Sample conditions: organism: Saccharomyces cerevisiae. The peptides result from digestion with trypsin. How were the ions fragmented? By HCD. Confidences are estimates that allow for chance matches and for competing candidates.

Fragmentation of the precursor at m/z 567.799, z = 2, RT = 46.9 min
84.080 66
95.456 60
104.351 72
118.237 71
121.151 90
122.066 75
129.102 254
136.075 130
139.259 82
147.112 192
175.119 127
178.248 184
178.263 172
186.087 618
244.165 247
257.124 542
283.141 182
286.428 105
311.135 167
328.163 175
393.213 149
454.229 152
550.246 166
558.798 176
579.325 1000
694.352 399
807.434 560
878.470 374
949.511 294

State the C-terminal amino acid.
K, that is, lysine.

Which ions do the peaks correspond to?
147.112	y1
244.165	y2
579.325	y5
694.352	y6
807.434	y7
878.470	y8
949.511	y9
186.087	b2
257.124	b3
328.163	b4
129.102	y1-H2O
311.135	b4-NH3
558.798	precursor-H2O++
84.080	immonium K-NH3

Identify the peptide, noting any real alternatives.
ANAALDPTHPK [almost certain]

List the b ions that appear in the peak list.
b2, b3 and b4.

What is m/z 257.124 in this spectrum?
m/z 257.124: b3, the first 3 residues (ANA), charge 1+.

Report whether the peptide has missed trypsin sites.
No.